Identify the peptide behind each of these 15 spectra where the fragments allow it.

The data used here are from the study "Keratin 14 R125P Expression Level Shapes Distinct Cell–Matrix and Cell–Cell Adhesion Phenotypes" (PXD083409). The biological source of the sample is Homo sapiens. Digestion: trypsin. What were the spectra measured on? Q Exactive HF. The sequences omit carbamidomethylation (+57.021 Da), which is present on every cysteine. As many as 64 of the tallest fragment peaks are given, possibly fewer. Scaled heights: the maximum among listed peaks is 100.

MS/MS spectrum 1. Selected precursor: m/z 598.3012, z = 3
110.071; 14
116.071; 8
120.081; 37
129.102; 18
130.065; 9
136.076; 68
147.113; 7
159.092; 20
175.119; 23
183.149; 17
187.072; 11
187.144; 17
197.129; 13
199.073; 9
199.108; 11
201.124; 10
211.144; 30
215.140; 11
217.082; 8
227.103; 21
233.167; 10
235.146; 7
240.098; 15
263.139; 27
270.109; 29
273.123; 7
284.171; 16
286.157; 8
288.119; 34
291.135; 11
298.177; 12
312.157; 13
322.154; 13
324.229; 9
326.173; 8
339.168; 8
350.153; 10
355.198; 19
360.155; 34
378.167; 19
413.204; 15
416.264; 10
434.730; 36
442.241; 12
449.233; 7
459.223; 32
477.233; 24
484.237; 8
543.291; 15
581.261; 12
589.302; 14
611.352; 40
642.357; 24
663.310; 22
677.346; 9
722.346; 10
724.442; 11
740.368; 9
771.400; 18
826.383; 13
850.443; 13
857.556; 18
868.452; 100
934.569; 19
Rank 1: [+42.0106]-TFSVWYVPEVTGTHK
Confidence: 90%
Mods: acetylation on the N-terminus
Formula: C85H121N19O24
Precursor error: -0.8 ppm
Residues whose order the peaks leave open: T1-F2, G12-T13
Peak identities: 110.071 imm. H, 116.071 a1, 120.081 imm. F, 129.102 y1-H2O, 136.076 imm. Y, 147.113 y1, 159.092 imm. W, 197.129 internal-VP, 199.108 internal-PE-CO, 201.124 internal-VT, 227.103 internal-PE, 263.139 a2, 273.123 b2-H2O, 284.171 y2, 286.157 internal-VW, 291.135 b2, 326.173 internal-VPE, 360.155 b3-H2O, 378.167 b3, 434.730 y8++, 442.241 y4, 459.223 b4-H2O, 477.233 b4, 484.237 internal-PEVTG, 543.291 y5, 642.357 y6, 663.310 b5, 771.400 y7, 826.383 b6, 850.443 y8-H2O, 868.452 y8

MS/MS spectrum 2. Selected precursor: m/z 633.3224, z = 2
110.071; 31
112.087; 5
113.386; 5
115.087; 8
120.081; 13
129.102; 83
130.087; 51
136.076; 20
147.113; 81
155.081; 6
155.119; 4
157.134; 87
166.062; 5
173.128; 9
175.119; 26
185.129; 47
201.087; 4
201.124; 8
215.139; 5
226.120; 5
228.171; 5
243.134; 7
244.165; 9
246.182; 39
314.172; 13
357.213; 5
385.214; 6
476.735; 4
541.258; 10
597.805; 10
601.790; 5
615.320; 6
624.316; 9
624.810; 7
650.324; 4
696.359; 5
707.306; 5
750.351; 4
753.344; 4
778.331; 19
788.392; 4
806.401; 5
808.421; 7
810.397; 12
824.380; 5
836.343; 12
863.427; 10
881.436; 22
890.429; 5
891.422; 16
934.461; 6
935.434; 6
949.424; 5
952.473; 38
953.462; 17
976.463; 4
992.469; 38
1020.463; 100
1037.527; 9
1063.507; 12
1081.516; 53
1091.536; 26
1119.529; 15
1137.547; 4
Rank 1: ALEAANGELEVK with a sodium ion in place of a proton (+21.982 Da) (unlocalised)
Confidence: 90%
Peak identities: 129.102 y1-H2O, 130.087 y1-NH3, 147.113 y1, 157.134 a2, 185.129 b2, 201.087 internal-EA, 215.139 internal-LE-CO, 228.171 y2-H2O, 243.134 internal-LE, 246.182 y2, 314.172 b3, 357.213 y3-H2O, 385.214 b4, 476.735 y9++, 541.258 y10++, 597.805 y11++, 624.316 precursor-H2O++, 624.810 precursor-NH3++, 696.359 y6, 778.331 b8, 810.397 y7, 863.427 y8-H2O, 881.436 y8, 891.422 b9, 934.461 y9-H2O, 952.473 y9, 992.469 a10, 1020.463 b10, 1063.507 y10-H2O, 1081.516 y10, 1091.536 a11, 1119.529 b11

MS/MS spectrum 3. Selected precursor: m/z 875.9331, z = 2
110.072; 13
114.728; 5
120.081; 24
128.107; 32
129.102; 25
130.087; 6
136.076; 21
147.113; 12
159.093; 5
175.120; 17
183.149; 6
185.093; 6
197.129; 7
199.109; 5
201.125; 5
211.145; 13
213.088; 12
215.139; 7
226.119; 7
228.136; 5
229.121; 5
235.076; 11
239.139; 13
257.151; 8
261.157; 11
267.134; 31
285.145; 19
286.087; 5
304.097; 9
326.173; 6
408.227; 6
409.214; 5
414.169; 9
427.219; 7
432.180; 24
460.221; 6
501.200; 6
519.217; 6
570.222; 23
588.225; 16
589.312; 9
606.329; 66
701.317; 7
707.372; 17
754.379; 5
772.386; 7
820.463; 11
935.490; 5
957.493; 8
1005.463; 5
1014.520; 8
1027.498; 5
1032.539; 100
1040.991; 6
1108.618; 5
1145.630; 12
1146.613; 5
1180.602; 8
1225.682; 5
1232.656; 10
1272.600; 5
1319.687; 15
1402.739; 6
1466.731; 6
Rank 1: [+42.0106]-LEM[+15.9949]SSLPDLTPTFNK
Confidence: 75%
Peak identities: 120.081 imm. F, 128.107 a1, 129.102 y1-H2O, 130.087 y1-NH3, 147.113 y1, 183.149 internal-LP-CO, 185.093 internal-PD-CO, 197.129 internal-LT-H2O, 199.109 internal-TP, 201.125 internal-SL, 211.145 internal-LP, 213.088 internal-PD, 215.139 internal-LT, 229.121 internal-DL, 235.076 internal-M[+15.9949]S, 257.151 a2, 261.157 y2, 267.134 b2-H2O, 285.145 b2, 326.173 internal-LPD, 408.227 y3, 414.169 b3-H2O, 427.219 internal-PDLT, 432.180 b3, 460.221 internal-PTFN, 501.200 b4-H2O, 519.217 b4, 588.225 b5-H2O, 606.329 y5, 701.317 b6-H2O, 707.372 y6, 820.463 y7, 935.490 y8, 1014.520 y9-H2O, 1032.539 y9, 1145.630 y10, 1232.656 y11, 1319.687 y12, 1466.731 y13

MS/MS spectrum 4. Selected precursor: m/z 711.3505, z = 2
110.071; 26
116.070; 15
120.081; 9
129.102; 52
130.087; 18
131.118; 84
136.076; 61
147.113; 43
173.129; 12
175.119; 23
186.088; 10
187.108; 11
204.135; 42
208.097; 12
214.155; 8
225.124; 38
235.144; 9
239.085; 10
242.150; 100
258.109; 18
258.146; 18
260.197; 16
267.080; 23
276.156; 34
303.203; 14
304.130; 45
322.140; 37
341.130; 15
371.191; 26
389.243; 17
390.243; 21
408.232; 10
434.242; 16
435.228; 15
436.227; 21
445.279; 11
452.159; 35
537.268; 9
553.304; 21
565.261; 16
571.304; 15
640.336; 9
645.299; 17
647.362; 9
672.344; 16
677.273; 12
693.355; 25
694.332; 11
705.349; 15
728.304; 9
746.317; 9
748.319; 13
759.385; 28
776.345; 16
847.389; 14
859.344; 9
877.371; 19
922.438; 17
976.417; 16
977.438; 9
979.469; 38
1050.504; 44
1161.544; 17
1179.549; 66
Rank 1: LQEAGYSTHMVGK at M+1
Confidence: 99%
Mods: none
Formula: C61H97N17O20S
Residues whose order the peaks leave open: L1-Q2
Peak identities: 110.071 imm. H, 129.102 y1-H2O, 130.087 y1-NH3, 136.076 imm. Y, 147.113 y1, 187.108 y2-NH3, 204.135 y2, 214.155 a2, 225.124 b2-NH3, 242.150 b2, 258.109 internal-QE, 303.203 y3, 371.191 b3, 434.242 y4, 571.304 y5, 672.344 y6, 759.385 y7, 922.438 y8, 979.469 y9, 1050.504 y10, 1161.544 y11-H2O, 1179.549 y11

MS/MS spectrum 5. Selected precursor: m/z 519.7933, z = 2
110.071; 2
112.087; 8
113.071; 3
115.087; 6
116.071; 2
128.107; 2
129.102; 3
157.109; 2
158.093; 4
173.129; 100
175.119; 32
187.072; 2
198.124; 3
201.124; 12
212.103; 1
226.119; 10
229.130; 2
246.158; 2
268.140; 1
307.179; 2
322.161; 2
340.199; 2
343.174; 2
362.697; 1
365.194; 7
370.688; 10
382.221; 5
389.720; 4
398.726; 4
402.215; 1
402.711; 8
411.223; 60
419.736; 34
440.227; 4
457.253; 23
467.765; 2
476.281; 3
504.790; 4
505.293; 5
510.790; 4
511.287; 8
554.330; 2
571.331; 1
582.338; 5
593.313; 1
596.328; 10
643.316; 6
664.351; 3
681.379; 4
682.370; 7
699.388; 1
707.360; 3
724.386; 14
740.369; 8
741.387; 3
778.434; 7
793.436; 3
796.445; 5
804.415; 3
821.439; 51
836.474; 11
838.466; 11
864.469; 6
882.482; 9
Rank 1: SLPQRPNAR
Confidence: 99%
Mods: none
Formula: C43H75N17O13
Precursor error: -0.9 ppm
Residues whose order the peaks leave open: P3-Q4
Peak identities: 112.087 imm. R-NH3, 157.109 y1-H2O, 158.093 y1-NH3, 173.129 a2, 175.119 y1, 198.124 internal-PQ-CO, 201.124 b2, 212.103 internal-PN, 226.119 internal-PQ, 229.130 y4++, 246.158 y2, 307.179 y5++, 340.199 b6++, 343.174 y3-NH3, 362.697 y6-NH3++, 382.221 internal-PQR, 411.223 y7-NH3++, 419.736 y7++, 440.227 y4-NH3, 457.253 y4, 467.765 y8-NH3++, 476.281 y8++, 510.790 precursor-H2O++, 582.338 b5, 593.313 internal-PQRPN, 596.328 y5-NH3, 664.351 internal-PQRPNA, 724.386 y6-NH3, 793.436 b7, 821.439 y7-NH3, 836.474 a8, 838.466 y7, 864.469 b8

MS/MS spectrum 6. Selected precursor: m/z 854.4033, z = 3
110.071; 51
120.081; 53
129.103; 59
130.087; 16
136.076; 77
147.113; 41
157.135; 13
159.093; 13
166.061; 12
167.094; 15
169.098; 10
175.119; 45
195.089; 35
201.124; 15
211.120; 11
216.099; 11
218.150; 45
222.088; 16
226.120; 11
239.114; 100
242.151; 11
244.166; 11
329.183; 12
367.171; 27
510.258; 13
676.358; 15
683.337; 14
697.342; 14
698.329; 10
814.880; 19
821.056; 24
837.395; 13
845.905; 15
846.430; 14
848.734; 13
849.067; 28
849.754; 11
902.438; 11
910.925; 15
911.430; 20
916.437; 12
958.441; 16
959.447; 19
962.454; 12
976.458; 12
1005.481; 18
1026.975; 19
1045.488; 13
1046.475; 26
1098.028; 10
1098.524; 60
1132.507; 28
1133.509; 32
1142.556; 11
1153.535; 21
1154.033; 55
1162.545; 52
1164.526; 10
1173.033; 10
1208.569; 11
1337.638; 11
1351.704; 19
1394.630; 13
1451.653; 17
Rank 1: THQGENN[+0.9840]GLANSIRDSLNEYEAK
Confidence: 35%
Close rivals: THQGENNGLANSIRDSLN[+0.9840]EYEAK (10%); THQGENNGLAN[+0.9840]SIRDSLNEYEAK (5%); THQGEN[+0.9840]NGLANSIRDSLNEYEAK (5%)
Too few site-determining ions to place the modification firmly.
Peak identities (best match): 110.071 imm. H, 129.103 y1-H2O, 130.087 y1-NH3, 136.076 imm. Y, 147.113 y1, 201.124 y2-NH3, 211.120 a2, 218.150 y2, 239.114 b2, 242.151 internal-GLA, 329.183 y3-H2O, 367.171 b3, 510.258 y4, 848.734 precursor-NH3+++, 849.067 precursor-NH3+++ isotope, 1098.028 y20++, 1153.535 y21-NH3++, 1154.033 y21-NH3++ isotope

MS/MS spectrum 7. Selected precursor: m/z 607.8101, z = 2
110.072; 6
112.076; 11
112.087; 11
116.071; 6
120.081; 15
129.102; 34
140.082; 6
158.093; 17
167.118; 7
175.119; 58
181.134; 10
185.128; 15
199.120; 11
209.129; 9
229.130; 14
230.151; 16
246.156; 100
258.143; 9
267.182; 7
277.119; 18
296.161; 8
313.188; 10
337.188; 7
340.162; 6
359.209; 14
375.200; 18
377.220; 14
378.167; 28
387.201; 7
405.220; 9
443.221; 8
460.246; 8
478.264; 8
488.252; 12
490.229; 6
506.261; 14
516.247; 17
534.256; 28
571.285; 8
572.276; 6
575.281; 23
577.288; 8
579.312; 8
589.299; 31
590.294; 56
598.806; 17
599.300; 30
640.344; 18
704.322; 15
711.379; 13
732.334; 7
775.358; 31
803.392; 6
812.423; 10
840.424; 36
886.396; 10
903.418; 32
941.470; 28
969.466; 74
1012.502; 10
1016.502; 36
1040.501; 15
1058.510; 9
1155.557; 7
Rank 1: [+42.0106]-RLQAEAEEAR
Confidence: 85%
Mods: acetylation on the N-terminus
Formula: C49H83N17O19
Precursor error: +0.4 ppm
Residues whose order the peaks leave open: none
Peak identities: 112.087 imm. R-NH3, 158.093 y1-NH3, 175.119 y1, 199.120 b1, 229.130 y2-NH3, 246.156 y2, 313.188 internal-LQA, 375.200 y3, 575.281 y5, 598.806 precursor-H2O++, 599.300 precursor-NH3++, 640.344 b5, 704.322 y6, 711.379 b6, 775.358 y7, 812.423 a7, 840.424 b7, 886.396 y8-NH3, 903.418 y8, 941.470 a8, 969.466 b8, 1012.502 a9, 1016.502 y9, 1040.501 b9

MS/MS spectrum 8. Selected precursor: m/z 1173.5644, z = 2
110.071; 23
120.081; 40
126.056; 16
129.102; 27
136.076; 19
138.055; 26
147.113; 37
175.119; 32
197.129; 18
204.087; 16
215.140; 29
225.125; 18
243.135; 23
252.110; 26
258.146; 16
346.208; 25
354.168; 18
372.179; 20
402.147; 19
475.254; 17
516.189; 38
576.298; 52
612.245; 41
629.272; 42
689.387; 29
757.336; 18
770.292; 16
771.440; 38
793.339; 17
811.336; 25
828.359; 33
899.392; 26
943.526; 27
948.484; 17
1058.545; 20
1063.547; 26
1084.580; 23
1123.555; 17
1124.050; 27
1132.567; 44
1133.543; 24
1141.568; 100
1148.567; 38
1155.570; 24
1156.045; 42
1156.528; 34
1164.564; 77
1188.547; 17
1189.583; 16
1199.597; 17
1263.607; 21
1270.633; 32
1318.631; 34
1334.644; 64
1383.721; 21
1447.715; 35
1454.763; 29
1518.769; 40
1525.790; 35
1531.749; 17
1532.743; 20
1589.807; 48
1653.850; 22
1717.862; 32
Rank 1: [+42.0106]-QCANLQAAIADAEQRGEM[+15.9949]ALK
Confidence: 90%
Mods: acetylation on the N-terminus and oxidation on M18
Formula: C95H160N30O35S2
Precursor error: +1.6 ppm
Residues whose order the peaks leave open: Q1-A3, A12-E13, Q14-L20
Peak identities: 129.102 y1-H2O, 147.113 y1, 402.147 b3, 516.189 b4, 612.245 b5-NH3, 629.272 b5, 757.336 b6, 811.336 b7-NH3, 828.359 b7, 899.392 b8, 948.484 y8, 1084.580 y10-CH4SO, 1141.568 precursor-CH4SO++, 1148.567 y10, 1164.564 precursor-H2O++, 1263.607 y11, 1334.644 y12, 1383.721 y13-CH4SO, 1447.715 y13, 1454.763 y14-CH4SO, 1518.769 y14, 1589.807 y15, 1653.850 y16-CH4SO, 1717.862 y16

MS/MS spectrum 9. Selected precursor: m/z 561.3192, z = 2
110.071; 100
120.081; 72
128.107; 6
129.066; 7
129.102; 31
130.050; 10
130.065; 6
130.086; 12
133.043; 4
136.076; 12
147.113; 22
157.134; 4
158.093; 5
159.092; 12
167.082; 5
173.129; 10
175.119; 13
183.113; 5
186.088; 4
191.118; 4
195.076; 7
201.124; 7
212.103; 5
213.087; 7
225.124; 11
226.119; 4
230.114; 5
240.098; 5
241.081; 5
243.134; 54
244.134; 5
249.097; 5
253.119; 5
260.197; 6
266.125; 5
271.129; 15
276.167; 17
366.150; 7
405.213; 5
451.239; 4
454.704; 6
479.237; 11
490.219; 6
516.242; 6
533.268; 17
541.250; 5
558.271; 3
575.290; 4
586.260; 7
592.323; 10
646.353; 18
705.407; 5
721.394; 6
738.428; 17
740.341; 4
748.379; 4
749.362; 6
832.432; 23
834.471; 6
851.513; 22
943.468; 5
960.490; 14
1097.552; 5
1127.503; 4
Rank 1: [+42.0106]-DLLNNHILK
Confidence: 75%
Peak identities: 110.071 imm. H, 129.102 y1-H2O, 130.050 a1, 130.086 y1-NH3, 147.113 y1, 243.134 a2, 253.119 b2-H2O, 260.197 y2, 271.129 b2, 366.150 internal-NNH, 479.237 internal-LNNH, 721.394 y6-NH3, 738.428 y6, 749.362 b6, 851.513 y7

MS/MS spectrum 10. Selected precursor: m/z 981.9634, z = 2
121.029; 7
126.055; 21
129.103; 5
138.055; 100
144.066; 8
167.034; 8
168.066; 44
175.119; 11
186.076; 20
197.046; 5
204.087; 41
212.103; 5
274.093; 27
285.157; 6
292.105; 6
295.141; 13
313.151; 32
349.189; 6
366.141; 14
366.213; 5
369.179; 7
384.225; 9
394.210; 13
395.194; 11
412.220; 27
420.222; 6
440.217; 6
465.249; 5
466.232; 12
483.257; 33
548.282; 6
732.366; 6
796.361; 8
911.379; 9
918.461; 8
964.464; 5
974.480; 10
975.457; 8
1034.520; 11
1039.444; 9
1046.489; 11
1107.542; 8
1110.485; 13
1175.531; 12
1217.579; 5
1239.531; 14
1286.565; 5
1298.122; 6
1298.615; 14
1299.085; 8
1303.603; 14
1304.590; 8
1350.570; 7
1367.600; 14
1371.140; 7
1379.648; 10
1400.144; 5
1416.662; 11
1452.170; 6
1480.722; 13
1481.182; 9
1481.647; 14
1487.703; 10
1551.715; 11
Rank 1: [+26.0157]-QGTVALQEAQDTM[+15.9949]QGTSR
Confidence: 90%
Mods: an acetaldehyde adduct on the N-terminus and oxidation on M13
Precursor error: +0.5 ppm
Residues whose order the peaks leave open: Q1-G2, T12-M13, G15-S17
Peak identities: 175.119 y1, 212.103 b2, 285.157 a3, 295.141 b3-H2O, 313.151 b3, 384.225 a4, 394.210 b4-H2O, 395.194 b4-NH3, 412.220 b4, 420.222 y4, 465.249 b5-H2O, 466.232 b5-NH3, 483.257 b5, 548.282 y5, 732.366 y7-CH4SO, 796.361 y7, 911.379 y8, 975.457 y9-CH4SO, 1034.520 b10-H2O, 1039.444 y9, 1046.489 y10-CH4SO, 1110.485 y10, 1175.531 y11-CH4SO, 1239.531 y11, 1350.570 y12-NH3, 1367.600 y12, 1487.703 y14-CH4SO, 1551.715 y14

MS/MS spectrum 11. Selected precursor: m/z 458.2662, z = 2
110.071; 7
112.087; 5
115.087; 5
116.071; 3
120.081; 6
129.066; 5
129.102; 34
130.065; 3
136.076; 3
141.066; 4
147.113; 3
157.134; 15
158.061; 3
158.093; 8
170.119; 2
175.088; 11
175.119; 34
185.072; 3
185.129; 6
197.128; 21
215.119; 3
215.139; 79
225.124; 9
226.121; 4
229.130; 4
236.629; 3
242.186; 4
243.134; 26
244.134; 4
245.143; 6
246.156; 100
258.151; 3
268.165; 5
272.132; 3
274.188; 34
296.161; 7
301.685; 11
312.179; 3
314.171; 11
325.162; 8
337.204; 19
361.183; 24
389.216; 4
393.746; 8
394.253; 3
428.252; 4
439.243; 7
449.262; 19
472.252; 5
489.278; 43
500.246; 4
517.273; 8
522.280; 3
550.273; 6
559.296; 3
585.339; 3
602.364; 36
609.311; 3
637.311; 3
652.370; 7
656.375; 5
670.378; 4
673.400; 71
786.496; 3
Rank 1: ELALKDAR
Confidence: 99%
Mods: none
Formula: C39H70N12O13
Precursor error: -0.7 ppm
Residues whose order the peaks leave open: none
Peak identities: 112.087 imm. R-NH3, 157.134 internal-LA-CO, 158.093 y1-NH3, 175.119 y1, 185.129 internal-LA, 215.139 a2, 225.124 b2-H2O, 229.130 y2-NH3, 236.629 y4-NH3++, 242.186 internal-LK, 243.134 b2, 245.143 y4++, 246.156 y2, 296.161 b3-H2O, 301.685 y5++, 314.171 b3, 337.204 y6++, 361.183 y3, 393.746 y7++, 428.252 internal-ALKD, 449.262 precursor-H2O++, 472.252 y4-NH3, 489.278 y4, 585.339 y5-NH3, 602.364 y5, 652.370 b6-H2O, 656.375 y6-NH3, 670.378 b6, 673.400 y6

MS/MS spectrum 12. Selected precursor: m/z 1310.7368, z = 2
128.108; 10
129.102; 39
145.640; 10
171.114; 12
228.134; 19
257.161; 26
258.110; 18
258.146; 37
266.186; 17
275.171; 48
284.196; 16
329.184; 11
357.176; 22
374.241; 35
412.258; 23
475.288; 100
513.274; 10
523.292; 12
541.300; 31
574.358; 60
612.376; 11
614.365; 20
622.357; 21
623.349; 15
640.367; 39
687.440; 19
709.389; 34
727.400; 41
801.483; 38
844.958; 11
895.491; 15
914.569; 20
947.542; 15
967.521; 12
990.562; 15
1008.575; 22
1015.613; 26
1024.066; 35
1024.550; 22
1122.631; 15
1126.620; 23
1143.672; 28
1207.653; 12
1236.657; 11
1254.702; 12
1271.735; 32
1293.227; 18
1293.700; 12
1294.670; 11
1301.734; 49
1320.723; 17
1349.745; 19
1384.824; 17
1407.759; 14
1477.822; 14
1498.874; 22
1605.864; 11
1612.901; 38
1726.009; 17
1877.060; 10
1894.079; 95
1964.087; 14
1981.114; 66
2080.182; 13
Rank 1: [+42.0106]-LKQEVSPALNNLQQTLNIVTVQK
Confidence: 90%
Mods: acetylation on the N-terminus
Formula: C115H198N32O37
Precursor error: -0.2 ppm
Residues whose order the peaks leave open: L1-K2, P7-A8, Q22-K23
Peak identities: 128.108 a1, 129.102 y1-H2O, 228.134 internal-LN, 257.161 y2-H2O, 258.110 internal-QE, 258.146 y2-NH3, 266.186 b2-H2O, 275.171 y2, 284.196 b2, 329.184 internal-TLN, 357.176 internal-QEV, 374.241 y3, 412.258 b3, 475.288 y4, 523.292 b4-H2O, 541.300 b4, 574.358 y5, 612.376 a5, 622.357 b5-H2O, 623.349 internal-PALNNL, 640.367 b5, 687.440 y6, 709.389 b6-H2O, 727.400 b6, 801.483 y7, 844.958 b15-H2O++, 895.491 b8, 914.569 y8, 947.542 y17++, 967.521 b17++, 990.562 b9-H2O, 1008.575 b9, 1015.613 y9, 1024.066 b18++, 1143.672 y10, 1236.657 b11, 1254.702 y11-NH3, 1271.735 y11, 1301.734 precursor-H2O++, 1349.745 b12, 1384.824 y12, 1498.874 y13, 1605.864 b14, 1612.901 y14, 1877.060 y17-NH3, 1894.079 y17, 1964.087 y18-NH3, 1981.114 y18, 2080.182 y19

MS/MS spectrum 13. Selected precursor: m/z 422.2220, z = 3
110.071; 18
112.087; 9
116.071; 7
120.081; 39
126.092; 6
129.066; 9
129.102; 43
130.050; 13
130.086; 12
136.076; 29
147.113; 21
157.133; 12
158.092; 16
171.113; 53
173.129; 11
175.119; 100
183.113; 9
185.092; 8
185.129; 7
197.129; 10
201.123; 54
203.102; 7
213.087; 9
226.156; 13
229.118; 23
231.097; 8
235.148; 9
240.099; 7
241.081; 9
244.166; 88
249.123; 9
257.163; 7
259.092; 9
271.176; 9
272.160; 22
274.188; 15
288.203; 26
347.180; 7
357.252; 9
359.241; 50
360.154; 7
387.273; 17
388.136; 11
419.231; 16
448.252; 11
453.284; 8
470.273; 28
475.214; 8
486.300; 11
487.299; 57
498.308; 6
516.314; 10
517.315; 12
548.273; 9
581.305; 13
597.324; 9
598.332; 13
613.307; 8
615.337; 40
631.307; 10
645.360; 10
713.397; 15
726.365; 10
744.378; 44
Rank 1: [+42.0106]-TKFETEQALR
Confidence: 85%
Mods: acetylation on the N-terminus
Formula: C55H89N15O19
Precursor error: -1.4 ppm
Residues whose order the peaks leave open: T1-K2, T5-E6
Peak identities: 112.087 imm. R-NH3, 116.071 a1, 120.081 imm. F, 157.133 internal-AL-CO, 158.092 y1-NH3, 175.119 y1, 185.129 internal-AL, 203.102 internal-ET-CO, 213.087 internal-ET-H2O, 231.097 internal-ET, 244.166 a2, 271.176 y2-NH3, 272.160 b2, 288.203 y2, 359.241 y3, 419.231 b3, 470.273 y4-NH3, 487.299 y4, 548.273 b4, 598.332 y5-H2O, 631.307 b5-H2O

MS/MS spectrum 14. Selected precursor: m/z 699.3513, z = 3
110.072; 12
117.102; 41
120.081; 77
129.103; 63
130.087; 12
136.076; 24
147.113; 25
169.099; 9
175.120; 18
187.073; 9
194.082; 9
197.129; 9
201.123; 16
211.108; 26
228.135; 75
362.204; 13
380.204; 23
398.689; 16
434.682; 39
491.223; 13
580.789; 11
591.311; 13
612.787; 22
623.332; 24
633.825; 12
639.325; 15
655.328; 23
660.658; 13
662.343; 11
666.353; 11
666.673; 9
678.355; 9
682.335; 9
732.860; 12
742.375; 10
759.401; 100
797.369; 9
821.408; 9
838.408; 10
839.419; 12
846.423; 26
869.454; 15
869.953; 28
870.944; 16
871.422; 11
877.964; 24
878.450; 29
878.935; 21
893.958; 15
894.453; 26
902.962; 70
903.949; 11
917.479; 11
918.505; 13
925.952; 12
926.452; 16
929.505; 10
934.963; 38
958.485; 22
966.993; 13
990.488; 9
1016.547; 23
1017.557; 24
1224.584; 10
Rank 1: VQLNLM[+15.9949]DLVSGIPATQSQK, carrying a calcium ion in place of two protons (+37.947 Da) at an undetermined site
Confidence: 90%
Peak identities: 129.103 y1-H2O, 130.087 y1-NH3, 147.113 y1, 211.108 b2-NH3, 228.135 b2, 362.204 y3, 380.204 y7++, 591.311 y5, 662.343 y6, 682.335 y13-H2O++, 742.375 y7-NH3, 759.401 y7, 821.408 y15++, 902.962 y17-CH4SO++, 925.952 y17-H2O++, 926.452 y17-NH3++, 929.505 y9, 934.963 y17++, 990.488 y18-NH3++, 1016.547 y10, 1017.557 y10 isotope

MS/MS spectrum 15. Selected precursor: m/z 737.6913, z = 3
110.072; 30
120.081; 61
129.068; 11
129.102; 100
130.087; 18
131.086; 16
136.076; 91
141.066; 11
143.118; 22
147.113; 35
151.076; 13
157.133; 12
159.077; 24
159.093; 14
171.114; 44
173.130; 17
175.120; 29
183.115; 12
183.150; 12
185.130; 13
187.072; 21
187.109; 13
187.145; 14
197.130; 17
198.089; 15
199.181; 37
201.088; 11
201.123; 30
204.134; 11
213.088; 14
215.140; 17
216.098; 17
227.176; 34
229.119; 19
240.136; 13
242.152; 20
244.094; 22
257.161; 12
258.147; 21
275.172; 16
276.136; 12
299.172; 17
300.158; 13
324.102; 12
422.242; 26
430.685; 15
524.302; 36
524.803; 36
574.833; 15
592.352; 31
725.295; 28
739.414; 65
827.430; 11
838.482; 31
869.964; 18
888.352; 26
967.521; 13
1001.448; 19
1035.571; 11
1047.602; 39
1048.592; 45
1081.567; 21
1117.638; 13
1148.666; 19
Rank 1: GSEKYCYLQNEVFGLFQK at M+1
Confidence: 99%
Mods: only the fixed ones
Formula: C101H148N24O30S
Residues whose order the peaks leave open: G1-C6, G14-L15
Peak identities: 120.081 imm. F, 129.102 y1-H2O, 130.087 y1-NH3, 136.076 imm. Y, 147.113 y1, 257.161 y2-H2O, 258.147 y2-NH3, 275.172 y2, 422.242 y3, 592.352 y5, 725.295 b6, 739.414 y6, 838.482 y7, 888.352 b7, 967.521 y8, 1001.448 b8, 1081.567 y9